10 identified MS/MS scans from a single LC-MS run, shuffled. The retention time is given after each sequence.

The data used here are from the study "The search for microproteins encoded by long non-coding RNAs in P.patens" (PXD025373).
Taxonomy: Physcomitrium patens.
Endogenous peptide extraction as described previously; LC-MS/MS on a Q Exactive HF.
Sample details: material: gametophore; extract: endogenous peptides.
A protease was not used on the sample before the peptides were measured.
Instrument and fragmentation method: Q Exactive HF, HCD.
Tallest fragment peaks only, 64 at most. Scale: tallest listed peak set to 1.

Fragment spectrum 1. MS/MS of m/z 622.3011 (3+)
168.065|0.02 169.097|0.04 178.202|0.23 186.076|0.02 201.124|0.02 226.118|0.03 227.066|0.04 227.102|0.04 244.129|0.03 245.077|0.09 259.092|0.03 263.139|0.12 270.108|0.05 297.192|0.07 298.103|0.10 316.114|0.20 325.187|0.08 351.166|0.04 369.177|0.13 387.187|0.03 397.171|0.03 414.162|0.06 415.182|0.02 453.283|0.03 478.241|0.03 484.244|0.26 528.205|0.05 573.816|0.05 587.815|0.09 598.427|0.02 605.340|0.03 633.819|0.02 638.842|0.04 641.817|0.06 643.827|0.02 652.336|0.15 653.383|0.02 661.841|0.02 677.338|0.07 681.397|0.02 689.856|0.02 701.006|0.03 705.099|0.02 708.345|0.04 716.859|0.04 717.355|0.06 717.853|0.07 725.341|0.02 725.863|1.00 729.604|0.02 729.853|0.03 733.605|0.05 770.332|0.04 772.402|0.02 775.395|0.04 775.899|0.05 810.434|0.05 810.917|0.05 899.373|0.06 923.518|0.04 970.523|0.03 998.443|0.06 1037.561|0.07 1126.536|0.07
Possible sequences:
1. EDAVPAGVKVEEINHEE | near certain
Marked peaks: 725.863 = y13^2, 316.114 = b3, 298.103 = b3-18, 245.077 = b2, 325.187 = int. VPAG, 717.853 = b14-17^2, 1126.536 = y9, 677.338 = y12^2, 998.443 = y8, 717.355 = y13-18^2 M+1, 899.373 = y7, 641.817 = y11^2, 414.162 = y3, 528.205 = y4, 775.899 = y14^2 M+1, 810.917 = y15^2, 716.859 = y13-18^2, 227.066 = b2-18, 775.395 = y14^2, 169.097 = int. PA, 770.332 = y6, 453.283 = int. PAGVK, 226.118 = int. PAG, 387.187 = a4, 259.092 = y2-18, 397.171 = b4-18, 415.182 = b4
Elution time: 32.7 minutes

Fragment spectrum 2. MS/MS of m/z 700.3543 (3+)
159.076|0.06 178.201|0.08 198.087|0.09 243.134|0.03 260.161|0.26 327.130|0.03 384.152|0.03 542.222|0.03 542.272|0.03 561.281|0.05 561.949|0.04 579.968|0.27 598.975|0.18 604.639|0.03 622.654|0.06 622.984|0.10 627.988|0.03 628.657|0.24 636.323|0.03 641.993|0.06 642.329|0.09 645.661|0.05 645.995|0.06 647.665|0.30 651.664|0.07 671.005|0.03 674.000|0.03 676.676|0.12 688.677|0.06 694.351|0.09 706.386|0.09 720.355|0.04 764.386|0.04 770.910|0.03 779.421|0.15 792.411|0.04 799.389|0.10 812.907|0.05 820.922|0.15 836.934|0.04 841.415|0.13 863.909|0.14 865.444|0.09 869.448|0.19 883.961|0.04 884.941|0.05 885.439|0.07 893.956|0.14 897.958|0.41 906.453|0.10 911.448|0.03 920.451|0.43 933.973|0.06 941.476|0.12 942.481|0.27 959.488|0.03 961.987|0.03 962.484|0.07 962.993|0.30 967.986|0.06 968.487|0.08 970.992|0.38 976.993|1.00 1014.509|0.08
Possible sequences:
1. ASGPGGDGAERTARKADELLQ | near certain
Marked peaks: 976.993 = b20^2, 920.451 = b19^2, 970.992 = y19^2, 647.665 = y19^3, 942.481 = y18^2, 260.161 = y2, 628.657 = y18^3, 779.421 = y14^2, 893.956 = y17^2, 863.909 = b18^2, 676.676 = y20^3, 799.389 = b17^2, 694.351 = p-18^3, 865.444 = y16^2, 198.087 = b3-18, 706.386 = y12-18^2, 968.487 = b20-17^2, 1014.509 = y20^2, 885.439 = y17-17^2, 962.484 = y19-17^2, 159.076 = b2, 967.986 = b20-18^2, 933.973 = y18-17^2, 836.934 = y15^2, 911.448 = b19-18^2, 961.987 = y19-18^2, 770.910 = y14-17^2, 384.152 = int. PGGDG, 243.134 = y2-17, 542.222 = b7, 327.130 = int. PGGD
Elution time: 31.3 minutes

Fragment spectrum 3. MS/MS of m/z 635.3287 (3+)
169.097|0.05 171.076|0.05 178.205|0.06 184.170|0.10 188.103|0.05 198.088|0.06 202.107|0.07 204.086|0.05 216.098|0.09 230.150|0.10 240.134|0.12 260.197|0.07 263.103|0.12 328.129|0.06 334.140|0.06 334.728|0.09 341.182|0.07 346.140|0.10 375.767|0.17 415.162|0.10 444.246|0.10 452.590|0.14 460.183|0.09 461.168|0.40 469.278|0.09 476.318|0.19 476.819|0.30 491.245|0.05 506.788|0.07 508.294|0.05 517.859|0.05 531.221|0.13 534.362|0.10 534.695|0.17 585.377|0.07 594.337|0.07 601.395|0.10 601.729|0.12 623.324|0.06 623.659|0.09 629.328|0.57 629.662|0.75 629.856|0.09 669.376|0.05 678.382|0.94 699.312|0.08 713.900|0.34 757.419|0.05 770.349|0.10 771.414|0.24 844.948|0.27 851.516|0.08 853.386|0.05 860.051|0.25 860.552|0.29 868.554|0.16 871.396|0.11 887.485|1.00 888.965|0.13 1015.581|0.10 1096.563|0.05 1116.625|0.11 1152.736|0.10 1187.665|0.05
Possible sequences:
1. QSFDAPAATKPSNSELLK | near certain
Marked peaks: 887.485 = y8, 678.382 = y13^2, 629.662 = p-17^3, 629.328 = p-18^3, 461.168 = b4-17, 713.900 = y14^2, 844.948 = y16^2, 771.414 = y15^2, 531.221 = b5-18, 263.103 = int. FD, 240.134 = int. APA, 1116.625 = y10, 871.396 = b9-18, 770.349 = b8-18, 1015.581 = y9, 230.150 = int. TK, 346.140 = b3-17, 444.246 = y8^2, 460.183 = b4-18, 216.098 = b2, 469.278 = int. PAATK, 629.856 = y12^2, 699.312 = b7-18, 594.337 = y11^2, 260.197 = y2, 341.182 = int. PAAT, 198.088 = b2-18, 334.140 = int. FDA, 169.097 = int. AP, 508.294 = y9^2, 669.376 = y13-18^2, 1187.665 = y11, 188.103 = a2
Elution time: 33.9 minutes

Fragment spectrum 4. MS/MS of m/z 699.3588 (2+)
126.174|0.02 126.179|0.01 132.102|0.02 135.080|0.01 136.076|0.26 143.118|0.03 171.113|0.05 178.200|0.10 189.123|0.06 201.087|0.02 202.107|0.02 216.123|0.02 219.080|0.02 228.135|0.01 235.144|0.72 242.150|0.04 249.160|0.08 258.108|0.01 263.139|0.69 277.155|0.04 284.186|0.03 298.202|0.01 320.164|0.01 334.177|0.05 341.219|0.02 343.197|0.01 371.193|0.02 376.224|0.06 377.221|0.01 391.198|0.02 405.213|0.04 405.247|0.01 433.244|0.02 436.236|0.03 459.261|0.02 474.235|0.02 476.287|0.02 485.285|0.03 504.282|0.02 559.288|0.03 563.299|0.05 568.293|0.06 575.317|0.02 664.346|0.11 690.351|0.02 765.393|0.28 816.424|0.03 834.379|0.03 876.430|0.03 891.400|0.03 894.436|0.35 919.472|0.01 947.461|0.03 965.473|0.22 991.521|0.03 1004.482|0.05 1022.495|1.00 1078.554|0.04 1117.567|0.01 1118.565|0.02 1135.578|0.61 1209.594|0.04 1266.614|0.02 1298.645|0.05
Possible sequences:
1. VYLGAETTRSMGL | near certain
Marked peaks: 1022.495 = y10, 235.144 = a2, 263.139 = b2, 1135.578 = y11, 894.436 = y8, 765.393 = y7, 136.076 = Imm-Y, 965.473 = y9, 664.346 = y6, 249.160 = int. YL-28, 376.224 = b3, 189.123 = y2, 568.293 = y11^2, 1004.482 = y10-18, 171.113 = y2-18, 563.299 = y5, 334.177 = int. YLG, 1298.645 = y12, 277.155 = int. YL, 1078.554 = b10, 242.150 = int. LGA, 1209.594 = b11, 405.213 = int. YLGA, 947.461 = y9-18, 559.288 = y11-18^2, 876.430 = y8-18, 991.521 = b9, 371.193 = int. LGAE, 476.287 = a5, 1266.614 = b12, 474.235 = y9-18^2, 433.244 = b4, 690.351 = p-18^2, 132.102 = y1, 504.282 = b5, 1118.565 = y11-18 M+1, 201.087 = int. AE, 219.080 = int. SM, 1117.567 = y11-18, 320.164 = y3, 405.247 = a4, 258.108 = int. GAE
Elution time: 49.9 minutes

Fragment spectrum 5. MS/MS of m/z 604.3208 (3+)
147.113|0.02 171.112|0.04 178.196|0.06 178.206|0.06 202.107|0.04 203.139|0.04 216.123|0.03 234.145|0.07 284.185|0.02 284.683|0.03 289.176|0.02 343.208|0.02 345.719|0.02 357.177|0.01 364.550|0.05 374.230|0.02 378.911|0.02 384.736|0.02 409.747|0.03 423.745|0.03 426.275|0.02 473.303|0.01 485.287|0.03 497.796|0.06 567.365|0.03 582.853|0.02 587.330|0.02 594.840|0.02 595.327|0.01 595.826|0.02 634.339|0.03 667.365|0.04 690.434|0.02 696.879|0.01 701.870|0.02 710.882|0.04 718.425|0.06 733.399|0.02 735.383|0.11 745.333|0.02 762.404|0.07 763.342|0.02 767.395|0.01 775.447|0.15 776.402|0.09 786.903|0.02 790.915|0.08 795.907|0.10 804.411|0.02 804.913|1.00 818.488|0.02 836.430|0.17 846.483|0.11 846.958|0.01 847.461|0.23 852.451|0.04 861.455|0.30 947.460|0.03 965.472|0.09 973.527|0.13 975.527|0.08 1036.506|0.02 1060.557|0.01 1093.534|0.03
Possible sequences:
1. SVRVYLGAETTRSMGLA | near certain
Marked peaks: 804.913 = b15^2, 861.455 = b16^2, 836.430 = y8, 775.447 = b7, 735.383 = y7, 846.483 = b8, 795.907 = b15-18^2, 965.472 = y9, 776.402 = b14^2, 975.527 = b9, 718.425 = b6, 710.882 = b13^2, 171.112 = int. LG, 203.139 = y2, 667.365 = b12^2, 852.451 = b16-18^2, 1093.534 = y11, 423.745 = b8^2, 634.339 = y6, 947.460 = y9-18, 818.488 = a8, 690.434 = a6, 804.411 = y15-17^2, 1036.506 = y10, 587.330 = b5-18, 701.870 = b13-18^2, 343.208 = b3, 767.395 = b14-18^2
Elution time: 48.1 minutes

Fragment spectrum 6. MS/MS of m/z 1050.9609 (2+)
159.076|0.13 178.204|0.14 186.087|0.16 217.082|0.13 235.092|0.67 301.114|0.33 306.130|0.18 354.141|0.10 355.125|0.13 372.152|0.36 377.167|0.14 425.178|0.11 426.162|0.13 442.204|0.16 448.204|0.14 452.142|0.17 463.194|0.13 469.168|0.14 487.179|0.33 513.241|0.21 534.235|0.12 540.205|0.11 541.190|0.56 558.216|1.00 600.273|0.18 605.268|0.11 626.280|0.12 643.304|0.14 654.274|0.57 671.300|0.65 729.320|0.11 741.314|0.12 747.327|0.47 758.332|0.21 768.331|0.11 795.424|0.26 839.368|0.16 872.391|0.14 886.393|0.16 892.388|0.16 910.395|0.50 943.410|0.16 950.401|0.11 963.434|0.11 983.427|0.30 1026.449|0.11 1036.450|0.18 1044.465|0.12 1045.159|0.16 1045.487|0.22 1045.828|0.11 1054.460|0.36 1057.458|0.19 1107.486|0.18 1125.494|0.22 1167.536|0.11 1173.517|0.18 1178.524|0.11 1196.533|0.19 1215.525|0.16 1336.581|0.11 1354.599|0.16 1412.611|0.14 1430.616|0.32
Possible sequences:
1. DANADAISQGTFYGGGQAAASE | near certain
Marked peaks: 558.216 = b6, 235.092 = y2, 671.300 = b7, 654.274 = b7-17, 541.190 = b6-17, 910.395 = y10, 747.327 = y9, 372.152 = b4, 301.114 = b3, 487.179 = b5, 1430.616 = y15, 758.332 = b8, 1057.458 = y11, 306.130 = y3, 1173.517 = b12-18, 1215.525 = y13, 1354.599 = b13, 892.388 = y10-18, 186.087 = int. AN, 943.410 = b10, 886.393 = b9, 1412.611 = y15-18, 643.304 = a7, 448.204 = y5, 377.167 = y4, 469.168 = b5-18, 355.125 = b4-17, 159.076 = a2, 217.082 = y2-18, 1044.465 = b11, 540.205 = b6-18, 1026.449 = b11-18, 729.320 = y9-18, 1336.581 = b13-18, 354.141 = b4-18
Elution time: 45.8 minutes

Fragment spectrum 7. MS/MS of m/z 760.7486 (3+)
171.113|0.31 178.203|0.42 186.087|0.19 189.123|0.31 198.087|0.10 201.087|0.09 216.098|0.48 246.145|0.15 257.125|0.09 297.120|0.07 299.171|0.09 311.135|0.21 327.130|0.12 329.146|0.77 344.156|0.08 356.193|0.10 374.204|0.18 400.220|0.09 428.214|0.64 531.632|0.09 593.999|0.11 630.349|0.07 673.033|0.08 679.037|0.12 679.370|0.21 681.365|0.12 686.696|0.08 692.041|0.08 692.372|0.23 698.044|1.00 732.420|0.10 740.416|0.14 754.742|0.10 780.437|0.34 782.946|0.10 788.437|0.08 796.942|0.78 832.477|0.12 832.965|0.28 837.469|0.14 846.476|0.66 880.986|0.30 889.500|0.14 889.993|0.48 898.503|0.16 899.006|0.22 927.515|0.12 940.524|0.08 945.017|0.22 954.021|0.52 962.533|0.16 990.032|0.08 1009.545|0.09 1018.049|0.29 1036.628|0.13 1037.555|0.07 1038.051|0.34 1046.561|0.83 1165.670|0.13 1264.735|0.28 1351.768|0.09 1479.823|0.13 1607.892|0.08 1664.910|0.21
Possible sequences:
1. (ac)-ASQVPRVKLGSQGLEVSQQGLG | near certain
Marked peaks: 1046.561 = b20^2, 796.942 = b15^2, 329.146 = b3, 846.476 = b16^2, 428.214 = b4, 954.021 = b18^2, 216.098 = int. SQ, 889.993 = b17^2, 1038.051 = b20-17^2, 780.437 = b7, 171.113 = y2-18, 189.123 = y2, 880.986 = b17-18^2, 1018.049 = b19^2, 945.017 = b18-18^2, 311.135 = b3-18, 186.087 = int. QG, 374.204 = y4, 246.145 = y3, 837.469 = b16-18^2, 1165.670 = b11, 681.365 = b6, 754.742 = p-18^3, 732.420 = b14^2, 198.087 = int. SQ-18, 356.193 = y4-18, 257.125 = int. QQ, 1009.545 = b19-17^2, 400.220 = a4, 201.087 = b2, 299.171 = int. QGL, 344.156 = int. SQQ, 1037.555 = b20-18^2
Elution time: 54.7 minutes

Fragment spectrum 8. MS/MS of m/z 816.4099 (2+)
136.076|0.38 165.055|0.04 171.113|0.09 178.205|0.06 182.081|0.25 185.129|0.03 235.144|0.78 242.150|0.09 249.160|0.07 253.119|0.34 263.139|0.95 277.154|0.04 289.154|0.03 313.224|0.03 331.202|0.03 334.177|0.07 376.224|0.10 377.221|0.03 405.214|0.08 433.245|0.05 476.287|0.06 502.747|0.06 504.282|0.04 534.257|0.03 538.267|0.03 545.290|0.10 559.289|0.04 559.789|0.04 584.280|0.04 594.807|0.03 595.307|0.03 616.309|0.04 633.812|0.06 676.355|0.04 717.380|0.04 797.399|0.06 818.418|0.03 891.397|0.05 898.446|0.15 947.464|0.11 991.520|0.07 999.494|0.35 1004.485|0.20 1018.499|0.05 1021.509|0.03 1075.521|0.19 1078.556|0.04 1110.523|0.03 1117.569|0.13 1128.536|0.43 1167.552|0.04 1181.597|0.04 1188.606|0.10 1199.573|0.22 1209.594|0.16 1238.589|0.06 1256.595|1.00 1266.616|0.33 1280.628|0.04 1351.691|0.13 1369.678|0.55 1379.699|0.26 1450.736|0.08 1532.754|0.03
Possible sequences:
1. VYLGAETTRSMGLAY | near certain
Marked peaks: 1256.595 = y12, 263.139 = b2, 235.144 = a2, 1369.678 = y13, 1128.536 = y10, 136.076 = Imm-Y, 999.494 = y9, 253.119 = y2, 1266.616 = b12, 1379.699 = b13, 182.081 = y1, 1199.573 = y11, 1209.594 = b11, 898.446 = y8, 376.224 = b3, 171.113 = int. LG, 242.150 = int. LGA, 1450.736 = b14, 405.214 = y4-18, 991.520 = b9, 249.160 = int. YL-28, 334.177 = int. YLG, 633.812 = b12^2, 797.399 = y7, 1238.589 = y12-18, 476.287 = a5, 433.245 = b4, 277.154 = int. YL, 1181.597 = a11, 504.282 = b5, 1078.556 = b10, 185.129 = int. LA, 1532.754 = y14, 1110.523 = y10-18
Elution time: 54.0 minutes

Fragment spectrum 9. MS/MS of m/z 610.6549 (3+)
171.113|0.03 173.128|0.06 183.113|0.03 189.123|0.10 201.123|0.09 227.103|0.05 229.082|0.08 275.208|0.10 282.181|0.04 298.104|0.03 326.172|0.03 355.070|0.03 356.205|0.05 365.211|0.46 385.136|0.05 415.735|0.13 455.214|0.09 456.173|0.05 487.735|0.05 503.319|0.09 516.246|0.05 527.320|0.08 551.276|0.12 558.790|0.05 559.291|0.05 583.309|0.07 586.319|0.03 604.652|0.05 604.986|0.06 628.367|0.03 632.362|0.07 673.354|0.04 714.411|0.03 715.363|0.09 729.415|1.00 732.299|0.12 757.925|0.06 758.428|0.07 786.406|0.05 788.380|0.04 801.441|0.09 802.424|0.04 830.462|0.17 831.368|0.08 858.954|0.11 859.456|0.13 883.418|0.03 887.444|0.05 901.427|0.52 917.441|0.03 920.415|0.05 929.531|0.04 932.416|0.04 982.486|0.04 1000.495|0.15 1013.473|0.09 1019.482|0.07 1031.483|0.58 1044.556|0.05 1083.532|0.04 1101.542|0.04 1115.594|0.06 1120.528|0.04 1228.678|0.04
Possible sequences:
1. (ac)-ADSSAKIADVTPEVEKK | near certain
Marked peaks: 729.415 = y6, 901.427 = b9, 365.211 = y6^2, 830.462 = y7, 1000.495 = b10, 415.735 = y7^2, 859.456 = y16^2 M+1, 551.276 = b11^2, 858.954 = y16^2, 275.208 = y2, 801.441 = y15^2, 455.214 = int. PEVE, 503.319 = y4, 715.363 = b7, 229.082 = b2, 632.362 = y5, 583.309 = int. PEVEK, 758.428 = y14^2 M+1, 604.986 = p-18^3 M+1, 1115.594 = y10, 757.925 = y14^2, 786.406 = b8, 385.136 = b4-18, 356.205 = y6-18^2, 456.173 = b5-18, 227.103 = int. PE, 604.652 = p-18^3, 1044.556 = y9, 929.531 = y8, 1083.532 = b11-18, 1101.542 = b11, 1228.678 = y11, 982.486 = b10-18, 883.418 = b9-18, 298.104 = b3-18, 326.172 = int. PEV, 714.411 = y13^2
Further peaks fit a co-eluting peptide: VTVKMGADDGGLG, charge 2, m/z 610.30; its peaks: 189.123 = y2, 201.123 = b2, 917.441 = b9, 920.415 = y10, 1019.482 = y11, 1031.483 = b11, 1120.528 = y12
Elution time: 30.9 minutes

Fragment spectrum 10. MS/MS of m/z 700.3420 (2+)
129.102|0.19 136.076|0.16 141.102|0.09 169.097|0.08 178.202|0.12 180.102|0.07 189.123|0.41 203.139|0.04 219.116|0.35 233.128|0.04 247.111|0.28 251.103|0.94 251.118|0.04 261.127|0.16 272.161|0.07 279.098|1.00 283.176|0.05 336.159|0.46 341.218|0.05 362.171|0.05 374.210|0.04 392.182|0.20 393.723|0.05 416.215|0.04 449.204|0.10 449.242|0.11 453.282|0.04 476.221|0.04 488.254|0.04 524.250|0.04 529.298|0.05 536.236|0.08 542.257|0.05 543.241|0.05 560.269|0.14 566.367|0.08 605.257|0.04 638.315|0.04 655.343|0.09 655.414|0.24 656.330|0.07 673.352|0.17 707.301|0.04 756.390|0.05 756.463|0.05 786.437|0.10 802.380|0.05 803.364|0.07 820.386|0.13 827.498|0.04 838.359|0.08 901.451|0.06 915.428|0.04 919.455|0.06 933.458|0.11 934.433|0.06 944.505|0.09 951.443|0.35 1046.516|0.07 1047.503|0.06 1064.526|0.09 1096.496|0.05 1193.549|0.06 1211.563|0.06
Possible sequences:
1. DYIGSSTNLIM(ox)VA | near certain
Marked peaks: 279.098 = b2, 251.103 = a2, 336.159 = y3, 189.123 = y2, 219.116 = int. M(ox)V-28, 951.443 = b9, 247.111 = int. M(ox)V, 392.182 = b3, 136.076 = Imm-Y, 261.127 = int. IM(ox), 449.242 = y4, 449.204 = b4, 1064.526 = b10, 944.505 = y10-64, 838.359 = b8, 536.236 = b5, 272.161 = y3-64, 1046.516 = b10-18, 1193.549 = b11-18, 1047.503 = b10-17, 1211.563 = b11, 341.218 = int. NLI, 605.257 = b6-18, 374.210 = int. LIM(ox), 416.215 = int. STNL, 488.254 = int. NLIM(ox)
Elution time: 60.2 minutes